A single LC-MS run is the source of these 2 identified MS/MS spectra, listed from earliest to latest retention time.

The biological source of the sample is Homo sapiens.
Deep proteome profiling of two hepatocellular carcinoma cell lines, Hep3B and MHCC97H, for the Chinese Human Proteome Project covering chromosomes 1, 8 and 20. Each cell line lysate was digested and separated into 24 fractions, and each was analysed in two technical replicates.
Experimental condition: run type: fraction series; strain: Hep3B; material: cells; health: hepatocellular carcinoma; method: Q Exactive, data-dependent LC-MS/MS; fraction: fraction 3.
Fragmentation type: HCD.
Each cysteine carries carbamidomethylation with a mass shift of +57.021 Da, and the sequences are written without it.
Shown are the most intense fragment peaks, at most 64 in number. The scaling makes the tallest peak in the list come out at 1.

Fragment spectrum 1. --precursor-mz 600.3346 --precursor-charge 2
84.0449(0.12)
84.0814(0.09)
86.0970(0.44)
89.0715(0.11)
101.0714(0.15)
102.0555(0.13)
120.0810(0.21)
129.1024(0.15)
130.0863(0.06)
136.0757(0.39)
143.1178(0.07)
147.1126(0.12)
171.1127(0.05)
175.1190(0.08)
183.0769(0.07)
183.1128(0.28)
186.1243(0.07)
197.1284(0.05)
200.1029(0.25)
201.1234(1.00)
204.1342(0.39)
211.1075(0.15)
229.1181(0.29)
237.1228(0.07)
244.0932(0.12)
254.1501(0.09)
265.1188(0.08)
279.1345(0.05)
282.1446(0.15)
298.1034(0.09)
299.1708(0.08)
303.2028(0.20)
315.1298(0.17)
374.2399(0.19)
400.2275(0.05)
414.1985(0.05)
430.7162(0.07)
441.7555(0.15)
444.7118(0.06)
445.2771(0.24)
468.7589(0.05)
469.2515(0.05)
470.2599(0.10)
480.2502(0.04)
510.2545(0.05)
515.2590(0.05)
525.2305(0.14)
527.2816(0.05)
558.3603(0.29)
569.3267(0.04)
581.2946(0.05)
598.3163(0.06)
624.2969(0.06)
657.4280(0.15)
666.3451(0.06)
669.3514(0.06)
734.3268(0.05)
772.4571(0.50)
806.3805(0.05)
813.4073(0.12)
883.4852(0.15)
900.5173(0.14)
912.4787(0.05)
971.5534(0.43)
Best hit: EVAQDVLAAVGK (firm)
Assigned peaks: 201.12 is a2 | 772.46 is y8 | 86.10 is imm. L/I | 971.55 is y10 | 204.13 is y2 | 229.12 is b2 | 558.36 is y6 | 200.10 is AQ internal | 445.28 is y5 | 303.20 is y3 | 374.24 is y4 | 315.13 is AQD internal | 129.10 is y1-H2O | 883.49 is y9-NH3 | 657.43 is y7 | 101.07 is imm. Q | 211.11 is b2-H2O | 282.14 is b3-H2O | 441.76 is y9-H2O²⁺ | 525.23 is b5-H2O | 900.52 is y9 | 102.06 is a1 | 244.09 is QD internal | 84.04 is imm. E-H2O | 147.11 is y1 | 84.08 is imm. K-NH3 | 299.17 is VAQ internal | 143.12 is VA-CO internal | 186.12 is y2-H2O | 130.09 is y1-NH3 | 624.30 is b6-H2O | 171.11 is VA internal | 414.20 is VAQD internal

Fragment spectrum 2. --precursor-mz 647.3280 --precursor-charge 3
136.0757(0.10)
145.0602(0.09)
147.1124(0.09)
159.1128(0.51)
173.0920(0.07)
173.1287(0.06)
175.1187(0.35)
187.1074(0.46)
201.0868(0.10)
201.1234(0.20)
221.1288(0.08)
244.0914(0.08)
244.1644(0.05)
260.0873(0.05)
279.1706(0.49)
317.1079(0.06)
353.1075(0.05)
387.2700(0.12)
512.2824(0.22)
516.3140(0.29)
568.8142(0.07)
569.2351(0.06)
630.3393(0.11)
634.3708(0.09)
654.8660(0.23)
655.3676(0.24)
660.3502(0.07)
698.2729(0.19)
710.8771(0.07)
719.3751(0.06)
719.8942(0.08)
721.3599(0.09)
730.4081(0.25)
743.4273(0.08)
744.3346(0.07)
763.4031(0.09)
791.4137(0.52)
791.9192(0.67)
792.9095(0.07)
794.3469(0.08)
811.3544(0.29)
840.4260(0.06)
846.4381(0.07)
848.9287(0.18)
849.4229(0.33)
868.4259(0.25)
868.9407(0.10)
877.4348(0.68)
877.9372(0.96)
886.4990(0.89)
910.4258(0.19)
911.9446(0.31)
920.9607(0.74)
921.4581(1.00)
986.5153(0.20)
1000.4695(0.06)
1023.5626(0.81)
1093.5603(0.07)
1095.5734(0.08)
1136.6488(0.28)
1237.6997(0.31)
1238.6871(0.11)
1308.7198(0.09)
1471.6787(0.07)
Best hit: VSGDGSEATLHGVVDELVR (firm)
Assigned peaks: 921.46 is y18²⁺+i | 877.94 is y17²⁺+i | 886.50 is y8 | 1023.56 is y9 | 920.96 is y18²⁺ | 877.43 is y17²⁺ | 791.92 is y15²⁺+i | 791.41 is y15²⁺ | 159.11 is a2 | 187.11 is b2 | 175.12 is y1 | 849.42 is y16²⁺+i | 1237.70 is y11 | 911.94 is y18-H2O²⁺ | 516.31 is y4 | 1136.65 is y10 | 730.41 is y6 | 868.43 is y17-H2O²⁺ | 655.37 is y12²⁺+i | 654.87 is y12²⁺ | 512.28 is y9²⁺ | 848.93 is y16²⁺ | 387.27 is y3 | 201.09 is EA internal | 1308.72 is y12 | 145.06 is SG internal | 710.88 is y13-NH3²⁺ | 173.09 is AT internal | 317.11 is SGDG internal | 260.09 is SGD internal